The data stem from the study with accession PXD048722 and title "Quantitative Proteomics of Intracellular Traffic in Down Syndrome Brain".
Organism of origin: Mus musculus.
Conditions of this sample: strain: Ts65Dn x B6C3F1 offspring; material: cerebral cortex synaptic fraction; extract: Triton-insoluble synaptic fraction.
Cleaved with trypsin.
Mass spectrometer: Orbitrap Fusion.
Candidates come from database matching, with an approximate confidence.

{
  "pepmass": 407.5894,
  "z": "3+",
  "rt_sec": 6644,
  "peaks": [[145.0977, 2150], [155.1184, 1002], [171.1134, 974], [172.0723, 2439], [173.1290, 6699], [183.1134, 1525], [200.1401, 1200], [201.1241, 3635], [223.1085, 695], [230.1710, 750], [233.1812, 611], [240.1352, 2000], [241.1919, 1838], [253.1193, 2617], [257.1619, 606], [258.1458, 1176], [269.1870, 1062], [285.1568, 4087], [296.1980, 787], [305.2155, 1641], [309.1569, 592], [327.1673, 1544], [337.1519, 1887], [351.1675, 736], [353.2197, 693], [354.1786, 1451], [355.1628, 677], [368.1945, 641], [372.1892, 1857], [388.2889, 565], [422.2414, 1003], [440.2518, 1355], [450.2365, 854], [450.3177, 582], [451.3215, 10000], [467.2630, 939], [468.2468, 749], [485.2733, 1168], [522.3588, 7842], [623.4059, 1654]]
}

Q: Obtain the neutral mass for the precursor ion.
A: The calculation (m/z − 1.00728) × 3 returns 1219.746 Da.

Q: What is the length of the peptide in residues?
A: 9 residues long.

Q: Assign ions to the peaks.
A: 451.3215 (y1), 522.3588 (y2), 623.4059 (y3), 201.1241 (b2), 485.2733 (b5), 183.1134 (b2-H2O), 296.1980 (b3-H2O), 353.2197 (b4-H2O), 467.2630 (b5-H2O), 468.2468 (b5-NH3), 173.1290 (a2), 171.1134 (internal IG), 172.0723 (internal GN), 240.1352 (internal SIG-H2O), 258.1458 (internal SIG), 285.1568 (internal IGN), 372.1892 (internal SIGN), 305.2155 (intact tag)

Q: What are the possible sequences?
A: LSIGNITAK[TMTpro] (0.99)

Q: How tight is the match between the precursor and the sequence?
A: The deviation from the calculated m/z of 407.5893 is +0.2 ppm.

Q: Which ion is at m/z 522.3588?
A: The identity of the m/z 522.3588 peak is y2: the last 2 residues (AK), charge 1+.

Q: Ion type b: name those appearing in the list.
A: b2 and b5.

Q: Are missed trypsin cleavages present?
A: Zero.